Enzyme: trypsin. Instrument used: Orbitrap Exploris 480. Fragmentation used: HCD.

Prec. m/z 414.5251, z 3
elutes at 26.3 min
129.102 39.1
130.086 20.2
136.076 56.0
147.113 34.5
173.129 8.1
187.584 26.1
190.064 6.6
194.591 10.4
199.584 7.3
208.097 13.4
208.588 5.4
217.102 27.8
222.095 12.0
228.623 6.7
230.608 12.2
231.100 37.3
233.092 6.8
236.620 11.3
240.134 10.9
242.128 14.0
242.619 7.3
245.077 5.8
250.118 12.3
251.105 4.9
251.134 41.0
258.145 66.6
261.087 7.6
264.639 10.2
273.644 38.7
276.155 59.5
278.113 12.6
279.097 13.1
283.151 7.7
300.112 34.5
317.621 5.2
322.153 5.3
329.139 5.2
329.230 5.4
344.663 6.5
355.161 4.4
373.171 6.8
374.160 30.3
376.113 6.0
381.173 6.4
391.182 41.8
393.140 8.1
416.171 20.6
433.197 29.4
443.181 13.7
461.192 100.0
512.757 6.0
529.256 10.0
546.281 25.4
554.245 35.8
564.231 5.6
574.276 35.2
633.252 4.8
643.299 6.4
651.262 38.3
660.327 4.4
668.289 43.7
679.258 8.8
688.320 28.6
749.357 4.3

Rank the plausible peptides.
(cam)-C(cam)RSINYDEK, good

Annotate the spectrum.
* 129.102 = y1-18
* 130.086 = y1-17
* 136.076 = imm Y
* 147.113 = y1
* 187.584 = b2^2
* 190.064 = a1
* 222.095 = b3-18^2
* 231.100 = b3^2
* 245.077 = internal DE
* 250.118 = internal NY-28
* 251.105 = internal YD-28
* 258.145 = y2-18
* 276.155 = y2
* 278.113 = internal NY
* 279.097 = internal YD
* 344.663 = b5^2
* 373.171 = y3-18
* 374.160 = b2
* 391.182 = y3
* 393.140 = internal NYD
* 433.197 = a3
* 443.181 = b3-18
* 461.192 = b3
* 512.757 = y8^2
* 546.281 = a4
* 554.245 = y4
* 574.276 = b4
* 651.262 = y5-17
* 660.327 = a5
* 668.289 = y5
* 688.320 = b5

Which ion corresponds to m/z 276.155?
m/z 276.155 = y2; the last 2 residues (EK), charge 1+.

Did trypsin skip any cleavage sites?
The missed-cleavage count is 1, with no cut after R2.

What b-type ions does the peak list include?
b2, b3, b4 and b5.

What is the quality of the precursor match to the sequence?
The m/z should be 414.5242 in theory, so the error is +2.3 ppm.